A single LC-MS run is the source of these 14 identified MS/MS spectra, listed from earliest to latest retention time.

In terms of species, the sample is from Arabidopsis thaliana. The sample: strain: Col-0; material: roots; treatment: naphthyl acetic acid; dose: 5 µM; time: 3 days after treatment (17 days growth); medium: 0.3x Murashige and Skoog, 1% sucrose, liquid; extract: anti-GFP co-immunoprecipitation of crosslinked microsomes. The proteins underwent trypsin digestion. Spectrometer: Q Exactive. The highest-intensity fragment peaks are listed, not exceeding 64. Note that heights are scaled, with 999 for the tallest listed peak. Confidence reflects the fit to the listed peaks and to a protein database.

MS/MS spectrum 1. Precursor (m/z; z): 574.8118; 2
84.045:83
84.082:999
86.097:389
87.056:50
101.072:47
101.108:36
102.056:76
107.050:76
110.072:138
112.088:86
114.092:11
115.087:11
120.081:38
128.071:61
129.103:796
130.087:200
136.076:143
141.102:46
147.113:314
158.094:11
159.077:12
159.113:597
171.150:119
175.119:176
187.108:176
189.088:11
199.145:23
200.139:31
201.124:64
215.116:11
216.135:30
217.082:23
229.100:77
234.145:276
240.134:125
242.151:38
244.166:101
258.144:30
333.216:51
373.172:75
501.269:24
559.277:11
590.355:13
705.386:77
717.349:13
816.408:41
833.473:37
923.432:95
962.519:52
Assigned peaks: 147.113 y1 | 234.145 y2 | 333.216 y3 | 590.355 y6 | 705.386 y7 | 833.473 y8 | 962.519 y9 | 187.108 b2 | 559.277 b5 | 717.349 b7 | 816.408 b8 | 129.103 y1-H2O | 130.087 y1-NH3 | 216.135 y2-H2O | 159.113 a2 | 240.134 int(SAV-H2O) | 258.144 int(SAV) | 373.172 int(EKD) | 84.045 imm. E-H2O | 84.082 imm. K-NH3 | 101.108 imm. K | 102.056 imm. E
Interpretation: SVEKDSAVVSK (confidence 0.99)
Error: +0.5 ppm; Explained intensity: 68%; Neutral mass: 1147.609 Da

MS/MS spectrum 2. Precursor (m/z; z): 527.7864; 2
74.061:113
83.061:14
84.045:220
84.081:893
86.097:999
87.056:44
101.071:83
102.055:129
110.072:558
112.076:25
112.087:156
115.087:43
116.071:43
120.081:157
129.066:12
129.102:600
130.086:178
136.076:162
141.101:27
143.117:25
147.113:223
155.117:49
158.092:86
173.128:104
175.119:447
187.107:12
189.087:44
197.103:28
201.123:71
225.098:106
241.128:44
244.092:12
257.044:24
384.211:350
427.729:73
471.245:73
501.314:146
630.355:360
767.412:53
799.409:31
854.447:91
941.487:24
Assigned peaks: 175.119 y1 | 501.314 y4 | 630.355 y5 | 767.412 y6 | 384.211 y6++ | 854.447 y7 | 427.729 y7++ | 941.487 y8 | 471.245 y8++ | 201.123 b2 | 158.092 y1-NH3 | 173.128 a2 | 197.103 int(SH-CO) | 225.098 int(SH) | 244.092 int(EN) | 84.045 imm. E-H2O | 86.097 imm. L/I | 87.056 imm. N | 102.055 imm. E | 110.072 imm. H | 112.087 imm. R-NH3
Interpretation: LSSHENLVR (confidence 0.99)
Error: +1.5 ppm; Explained intensity: 60%; Neutral mass: 1053.558 Da

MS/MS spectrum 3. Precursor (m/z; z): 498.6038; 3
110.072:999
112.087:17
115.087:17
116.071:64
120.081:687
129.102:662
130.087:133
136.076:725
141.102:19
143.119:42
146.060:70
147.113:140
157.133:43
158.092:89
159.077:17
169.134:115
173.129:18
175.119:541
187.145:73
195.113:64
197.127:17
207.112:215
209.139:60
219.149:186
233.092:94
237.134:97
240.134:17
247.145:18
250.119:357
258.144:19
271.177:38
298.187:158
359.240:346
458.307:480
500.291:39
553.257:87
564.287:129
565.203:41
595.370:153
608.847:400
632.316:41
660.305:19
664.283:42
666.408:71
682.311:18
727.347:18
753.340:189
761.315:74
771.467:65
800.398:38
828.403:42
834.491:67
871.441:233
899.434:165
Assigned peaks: 175.119 y1 | 359.240 y3 | 458.307 y4 | 595.370 y5 | 298.187 y5++ | 666.408 y6 | 834.491 y8 | 608.847 y11++ | 660.305 b5 | 828.403 b7 | 899.434 b8 | 158.092 y1-NH3 | 271.177 y2-NH3 | 250.119 a2 | 632.316 a5 | 800.398 a7 | 871.441 a8 | 209.139 int(HV-CO) | 237.134 int(HV) | 240.134 int(PAA) | 110.072 imm. H | 112.087 imm. R-NH3 | 136.076 imm. Y
Interpretation: NYPREPAAHVAIR (confidence 0.99)
Error: -0.2 ppm; Explained intensity: 60%; Neutral mass: 1492.790 Da

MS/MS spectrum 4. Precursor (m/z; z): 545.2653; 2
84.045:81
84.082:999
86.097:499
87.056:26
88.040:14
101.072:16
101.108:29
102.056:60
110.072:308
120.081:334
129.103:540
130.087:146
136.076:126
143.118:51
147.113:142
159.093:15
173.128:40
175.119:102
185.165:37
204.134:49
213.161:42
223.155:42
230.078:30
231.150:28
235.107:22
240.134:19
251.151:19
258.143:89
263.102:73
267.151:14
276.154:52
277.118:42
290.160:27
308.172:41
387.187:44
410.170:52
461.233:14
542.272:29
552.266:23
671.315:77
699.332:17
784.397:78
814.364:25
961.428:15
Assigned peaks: 147.113 y1 | 276.154 y2 | 552.266 y4 | 699.332 y5 | 961.428 y7 | 814.364 b6 | 129.103 y1-H2O | 130.087 y1-NH3 | 258.143 y2-H2O | 387.187 y3-H2O | 101.108 a1 | 410.170 int(FDF) | 84.045 imm. E-H2O | 84.082 imm. K-NH3 | 88.040 imm. D | 102.056 imm. E | 120.081 imm. F
Interpretation: KFDFFEEK (confidence 0.99)
Error: -1.7 ppm; Explained intensity: 59%; Neutral mass: 1088.516 Da

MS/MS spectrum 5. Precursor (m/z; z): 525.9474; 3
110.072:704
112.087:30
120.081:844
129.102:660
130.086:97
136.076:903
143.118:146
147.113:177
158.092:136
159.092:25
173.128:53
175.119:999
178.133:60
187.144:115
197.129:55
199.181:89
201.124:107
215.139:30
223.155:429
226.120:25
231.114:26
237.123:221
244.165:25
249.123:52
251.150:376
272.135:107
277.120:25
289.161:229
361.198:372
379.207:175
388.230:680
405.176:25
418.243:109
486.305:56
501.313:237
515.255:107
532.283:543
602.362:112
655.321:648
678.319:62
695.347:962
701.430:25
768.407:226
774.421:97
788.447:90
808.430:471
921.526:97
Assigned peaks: 175.119 y1 | 418.243 y3 | 532.283 y4 | 695.347 y5 | 808.430 y6 | 921.526 y7 | 251.150 b2 | 379.207 b3 | 655.321 b5 | 768.407 b6 | 158.092 y1-NH3 | 272.135 y2-H2O | 515.255 y4-NH3 | 678.319 y5-NH3 | 361.198 b3-H2O | 223.155 a2 | 249.123 int(FE-CO) | 277.120 int(FE) | 405.176 int(QFE) | 110.072 imm. H | 112.087 imm. R-NH3 | 120.081 imm. F | 136.076 imm. Y
Interpretation: HIQFEILYNKDR (confidence 0.99)
Error: -0.1 ppm; Explained intensity: 71%; Neutral mass: 1574.820 Da

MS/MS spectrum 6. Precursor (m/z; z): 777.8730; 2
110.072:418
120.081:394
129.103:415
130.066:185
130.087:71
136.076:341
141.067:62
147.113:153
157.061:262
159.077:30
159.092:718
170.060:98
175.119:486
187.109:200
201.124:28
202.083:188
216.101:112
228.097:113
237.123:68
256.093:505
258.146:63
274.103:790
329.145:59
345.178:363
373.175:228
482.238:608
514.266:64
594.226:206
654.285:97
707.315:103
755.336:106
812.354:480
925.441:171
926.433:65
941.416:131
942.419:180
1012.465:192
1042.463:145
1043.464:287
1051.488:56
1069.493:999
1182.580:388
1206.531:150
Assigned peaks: 175.119 y1 | 482.238 y4 | 654.285 y6 | 755.336 y7 | 812.354 y8 | 925.441 y9 | 1012.465 y10 | 1069.493 y11 | 1182.580 y12 | 159.077 b2 | 274.103 b3 | 373.175 b4 | 1051.488 y11-H2O | 141.067 b2-H2O | 256.093 b3-H2O | 345.178 a4 | 201.124 int(SL) | 216.101 int(GTG) | 258.146 int(IGS) | 136.076 imm. Y
Interpretation: ASDVIGSLGTGDGSYR (confidence 0.99)
Error: -0.5 ppm; Explained intensity: 57%; Neutral mass: 1553.731 Da

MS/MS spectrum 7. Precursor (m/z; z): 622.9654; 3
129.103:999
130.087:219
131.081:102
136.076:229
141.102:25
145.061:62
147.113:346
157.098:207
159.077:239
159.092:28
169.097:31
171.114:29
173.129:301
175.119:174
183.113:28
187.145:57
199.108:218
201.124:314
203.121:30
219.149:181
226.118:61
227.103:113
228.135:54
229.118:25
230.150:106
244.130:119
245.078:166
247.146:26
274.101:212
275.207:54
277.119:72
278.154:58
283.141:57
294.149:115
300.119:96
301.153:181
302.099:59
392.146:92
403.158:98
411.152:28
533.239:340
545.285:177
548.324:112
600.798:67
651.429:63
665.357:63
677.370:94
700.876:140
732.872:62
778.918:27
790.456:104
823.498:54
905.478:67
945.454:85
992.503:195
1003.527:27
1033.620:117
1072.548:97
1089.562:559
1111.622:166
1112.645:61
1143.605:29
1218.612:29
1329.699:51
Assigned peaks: 147.113 y1 | 275.207 y2 | 548.324 y4 | 677.370 y5 | 790.456 y6 | 905.478 y7 | 992.503 y8 | 1089.562 y9 | 545.285 y9++ | 1218.612 y10 | 732.872 y12++ | 159.077 b2 | 274.101 b3 | 129.103 y1-H2O | 130.087 y1-NH3 | 1072.548 y9-NH3 | 600.798 y10-H2O++ | 131.081 a2 | 300.119 int(PSD) | 302.099 int(GDE) | 392.146 int(DEF)
Interpretation: TGDEFVEPSDLEC[Carbamidomethyl]LKK (confidence 0.99)
Error: +1.4 ppm; Explained intensity: 47%; Neutral mass: 1865.874 Da

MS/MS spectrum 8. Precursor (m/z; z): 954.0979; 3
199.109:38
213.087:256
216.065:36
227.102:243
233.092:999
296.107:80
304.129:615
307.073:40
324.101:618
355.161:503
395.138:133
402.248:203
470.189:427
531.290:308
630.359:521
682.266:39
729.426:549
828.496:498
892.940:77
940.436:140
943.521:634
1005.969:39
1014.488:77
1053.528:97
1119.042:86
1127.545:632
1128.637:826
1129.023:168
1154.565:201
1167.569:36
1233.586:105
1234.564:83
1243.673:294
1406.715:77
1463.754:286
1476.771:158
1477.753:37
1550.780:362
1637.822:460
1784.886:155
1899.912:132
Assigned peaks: 402.248 y3 | 531.290 y4 | 630.359 y5 | 729.426 y6 | 828.496 y7 | 943.521 y8 | 1128.637 y10 | 1243.673 y11 | 1406.715 y12 | 1463.754 y13 | 1550.780 y14 | 1637.822 y15 | 1784.886 y16 | 892.940 y16++ | 1899.912 y17 | 1014.488 y18++ | 1127.545 y20++ | 1233.586 y22++ | 324.101 b2 | 395.138 b3 | 1005.969 y18-NH3++ | 296.107 a2 | 199.109 int(PE-CO) | 213.087 int(PD) | 227.102 int(PE) | 355.161 int(PEQ) | 470.189 int(DPEQ) | 682.266 int(PDPEQD)
Interpretation: YC[Carbamidomethyl]APDPEQDFSSGYDGKDVVVENLR (confidence 0.99)
Error: +2.1 ppm; Explained intensity: 76%; Neutral mass: 2859.272 Da

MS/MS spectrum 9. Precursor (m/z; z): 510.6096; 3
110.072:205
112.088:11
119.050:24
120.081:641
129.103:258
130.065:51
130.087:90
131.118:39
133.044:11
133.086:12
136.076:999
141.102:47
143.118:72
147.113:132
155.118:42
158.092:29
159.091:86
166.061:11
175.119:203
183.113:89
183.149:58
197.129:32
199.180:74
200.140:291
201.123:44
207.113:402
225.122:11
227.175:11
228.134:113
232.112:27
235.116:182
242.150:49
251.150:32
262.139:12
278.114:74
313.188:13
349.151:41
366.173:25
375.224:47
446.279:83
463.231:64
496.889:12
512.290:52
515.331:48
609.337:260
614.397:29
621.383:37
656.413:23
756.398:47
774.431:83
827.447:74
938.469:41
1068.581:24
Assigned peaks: 147.113 y1 | 262.139 y2 | 375.224 y3 | 512.290 y4 | 609.337 y5 | 756.398 y6 | 827.447 y7 | 1068.581 y9 | 349.151 b3 | 129.103 y1-H2O | 130.087 y1-NH3 | 938.469 y8-NH3 | 207.113 a2 | 199.180 int(IL-CO) | 200.140 int(NI-CO) | 227.175 int(IL) | 228.134 int(NI) | 242.150 int(LQ) | 251.150 int(HL) | 278.114 int(YN) | 313.188 int(LQA) | 463.231 int(PHLD) | 110.072 imm. H | 120.081 imm. F | 136.076 imm. Y
Interpretation: AYNILQAFPHLDK (confidence 0.99)
Error: +2.1 ppm; Explained intensity: 74%; Neutral mass: 1528.807 Da

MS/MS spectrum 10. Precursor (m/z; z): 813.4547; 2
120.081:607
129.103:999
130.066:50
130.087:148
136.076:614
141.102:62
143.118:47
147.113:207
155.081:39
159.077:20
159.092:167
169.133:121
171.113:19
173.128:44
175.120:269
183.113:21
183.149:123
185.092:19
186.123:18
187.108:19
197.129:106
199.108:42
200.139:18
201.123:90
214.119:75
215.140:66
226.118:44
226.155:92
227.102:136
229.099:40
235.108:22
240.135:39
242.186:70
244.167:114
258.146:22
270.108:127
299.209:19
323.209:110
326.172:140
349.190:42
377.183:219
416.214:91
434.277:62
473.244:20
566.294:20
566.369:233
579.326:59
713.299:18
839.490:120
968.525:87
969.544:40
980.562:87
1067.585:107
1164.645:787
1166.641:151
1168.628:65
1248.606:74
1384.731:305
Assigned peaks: 175.120 y1 | 579.326 y4 | 839.490 y6 | 968.525 y7 | 1067.585 y8 | 1164.645 y9 | 1384.731 y11 | 242.186 b2 | 299.209 b3 | 169.133 int(PV-CO) | 186.123 int(KG) | 197.129 int(PV) | 326.172 int(PVE) | 349.190 int(KGY) | 473.244 int(PVEF) | 120.081 imm. F | 136.076 imm. Y
Interpretation: LKGYPVEFLIQYR (confidence 0.98)
Error: -1.8 ppm; Explained intensity: 46%; Neutral mass: 1624.895 Da

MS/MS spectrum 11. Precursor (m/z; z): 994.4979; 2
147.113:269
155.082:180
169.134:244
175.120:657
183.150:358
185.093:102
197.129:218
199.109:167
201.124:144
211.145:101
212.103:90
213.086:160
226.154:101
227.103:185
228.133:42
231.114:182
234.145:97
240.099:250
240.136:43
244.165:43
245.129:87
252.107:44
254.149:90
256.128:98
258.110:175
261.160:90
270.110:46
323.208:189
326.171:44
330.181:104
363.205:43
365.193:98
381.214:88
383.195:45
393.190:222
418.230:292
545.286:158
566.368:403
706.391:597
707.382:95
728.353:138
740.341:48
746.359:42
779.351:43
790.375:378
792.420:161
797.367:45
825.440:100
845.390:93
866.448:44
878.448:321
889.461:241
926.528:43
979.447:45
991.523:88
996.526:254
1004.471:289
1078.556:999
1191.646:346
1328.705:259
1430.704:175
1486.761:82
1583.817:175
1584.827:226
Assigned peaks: 175.120 y1 | 706.391 y6 | 878.448 y8 | 991.523 y9 | 1078.556 y10 | 1191.646 y11 | 1328.705 y12 | 1486.761 y14 | 1583.817 y15 | 792.420 y15++ | 258.110 b2 | 797.367 b7 | 240.099 b2-H2O | 779.351 b7-H2O | 256.128 int(PGT) | 393.190 int(PGTH) | 1584.827 y15 13C
Interpretation: EQFPGTHISLGDAEAIFR (confidence 0.99)
Error: +0.7 ppm; Explained intensity: 42%; Neutral mass: 1986.981 Da

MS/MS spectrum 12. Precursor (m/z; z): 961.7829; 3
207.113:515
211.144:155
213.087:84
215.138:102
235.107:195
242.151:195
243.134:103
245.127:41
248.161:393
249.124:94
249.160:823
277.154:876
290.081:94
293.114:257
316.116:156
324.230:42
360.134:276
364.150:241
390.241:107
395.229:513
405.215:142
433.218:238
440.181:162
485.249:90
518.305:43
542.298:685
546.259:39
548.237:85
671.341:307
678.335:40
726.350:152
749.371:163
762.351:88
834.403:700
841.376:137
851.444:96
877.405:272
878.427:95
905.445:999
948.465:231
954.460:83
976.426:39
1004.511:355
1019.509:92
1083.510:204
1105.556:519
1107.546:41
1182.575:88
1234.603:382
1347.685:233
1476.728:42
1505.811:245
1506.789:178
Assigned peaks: 248.161 y2 | 395.229 y3 | 542.298 y4 | 671.341 y5 | 834.403 y6 | 905.445 y7 | 1004.511 y8 | 1105.556 y9 | 1234.603 y10 | 1347.685 y11 | 1476.728 y12 | 277.154 b2 | 390.241 b3 | 518.305 b4 | 678.335 b5 | 749.371 b6 | 948.465 b8 | 1019.509 b9 | 249.160 a2 | 207.113 int(AY-CO) | 215.138 int(EL-CO) | 235.107 int(AY) | 242.151 int(LQ) | 243.134 int(EL) | 249.124 int(FT) | 290.081 int(C[Carbamidomethyl]E) | 293.114 int(YE) | 360.134 int(QC[Carbamidomethyl]A) | 364.150 int(AYE) | 405.215 int(YLQ) | 440.181 int(YEF)
Interpretation: LYLQC[Carbamidomethyl]AQAANNC[Carbamidomethyl]ELETVAYEFFTK (confidence 0.99)
Error: +0.5 ppm; Explained intensity: 79%; Neutral mass: 2882.327 Da

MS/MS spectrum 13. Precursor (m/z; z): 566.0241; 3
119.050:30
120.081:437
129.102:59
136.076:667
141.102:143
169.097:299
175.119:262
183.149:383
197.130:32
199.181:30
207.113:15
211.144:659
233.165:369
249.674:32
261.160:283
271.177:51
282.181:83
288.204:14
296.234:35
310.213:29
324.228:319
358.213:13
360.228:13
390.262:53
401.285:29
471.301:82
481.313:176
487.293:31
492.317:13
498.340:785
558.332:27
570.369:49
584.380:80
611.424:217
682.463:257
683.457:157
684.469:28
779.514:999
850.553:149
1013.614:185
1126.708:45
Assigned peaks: 175.119 y1 | 288.204 y2 | 401.285 y3 | 498.340 y4 | 249.674 y4++ | 611.424 y5 | 682.463 y6 | 779.514 y7 | 390.262 y7++ | 850.553 y8 | 1013.614 y9 | 1126.708 y10 | 261.160 b2 | 360.228 b3 | 570.369 b5 | 683.457 b6 | 271.177 y2-NH3 | 481.313 y4-NH3 | 233.165 a2 | 141.102 int(AP-CO) | 169.097 int(AP) | 183.149 int(PL-CO) | 197.130 int(VP) | 211.144 int(PL) | 282.181 int(PAL) | 310.213 int(LVP) | 324.228 int(PLI) | 487.293 int(PLIY) | 492.317 int(PALPL) | 558.332 int(PLIYA) | 120.081 imm. F | 136.076 imm. Y
Interpretation: FLVPLIYAPALPLIR (confidence 0.99)
Error: +1.0 ppm; Explained intensity: 95%; Neutral mass: 1695.050 Da

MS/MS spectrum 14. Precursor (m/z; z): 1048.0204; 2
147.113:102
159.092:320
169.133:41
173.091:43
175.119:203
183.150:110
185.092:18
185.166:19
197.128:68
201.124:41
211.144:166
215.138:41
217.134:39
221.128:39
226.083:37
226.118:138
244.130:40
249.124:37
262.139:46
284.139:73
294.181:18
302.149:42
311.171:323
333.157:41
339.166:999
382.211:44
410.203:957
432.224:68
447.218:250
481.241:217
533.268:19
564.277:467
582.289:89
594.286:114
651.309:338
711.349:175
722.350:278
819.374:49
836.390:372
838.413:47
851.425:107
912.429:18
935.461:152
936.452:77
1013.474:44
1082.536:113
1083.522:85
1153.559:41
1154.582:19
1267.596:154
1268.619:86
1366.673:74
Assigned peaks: 147.113 y1 | 262.139 y2 | 447.218 y4 | 594.286 y5 | 651.309 y6 | 722.350 y7 | 836.390 y8 | 935.461 y9 | 1082.536 y10 | 1153.559 y11 | 1267.596 y12 | 1366.673 y13 | 226.083 b2 | 339.166 b3 | 410.203 b4 | 481.241 b5 | 582.289 b6 | 244.130 y2-H2O | 819.374 y8-NH3 | 564.277 b6-H2O | 711.349 b7-H2O | 311.171 a3 | 382.211 a4 | 173.091 int(AT) | 221.128 int(TF-CO) | 249.124 int(TF) | 333.157 int(NAF) | 432.224 int(FVNA)
Interpretation: [Gln->pyro-Glu]-QNLAATFVNAFVNAGFGQDK (confidence 0.99)
Error: +4.4 ppm; Explained intensity: 75%; Neutral mass: 2094.026 Da